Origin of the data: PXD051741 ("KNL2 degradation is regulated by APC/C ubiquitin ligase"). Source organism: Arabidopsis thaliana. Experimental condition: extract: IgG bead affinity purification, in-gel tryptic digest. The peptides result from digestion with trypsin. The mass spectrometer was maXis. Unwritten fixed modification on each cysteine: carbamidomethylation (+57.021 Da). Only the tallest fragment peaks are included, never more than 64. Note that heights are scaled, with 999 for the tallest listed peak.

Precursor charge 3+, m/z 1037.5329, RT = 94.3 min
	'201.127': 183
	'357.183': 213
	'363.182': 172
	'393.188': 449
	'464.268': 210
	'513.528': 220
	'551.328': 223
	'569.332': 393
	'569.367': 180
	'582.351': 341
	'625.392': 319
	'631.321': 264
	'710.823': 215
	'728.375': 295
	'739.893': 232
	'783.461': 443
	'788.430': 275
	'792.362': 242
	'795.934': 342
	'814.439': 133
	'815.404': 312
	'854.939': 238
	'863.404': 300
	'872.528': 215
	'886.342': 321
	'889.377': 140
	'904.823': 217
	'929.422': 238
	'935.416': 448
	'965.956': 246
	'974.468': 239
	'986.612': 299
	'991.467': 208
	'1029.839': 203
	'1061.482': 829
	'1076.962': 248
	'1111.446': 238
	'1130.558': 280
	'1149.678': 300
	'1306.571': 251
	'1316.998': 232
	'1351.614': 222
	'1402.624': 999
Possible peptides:
- VLQLDPDNVEALVALGIMDLQANDSIGMR: 60%
Observed mass: 3109.577 Da
Ions assigned:
363.182 y3
551.328 b5-H2O
569.332 b5
792.362 y7
863.404 y8
991.467 y9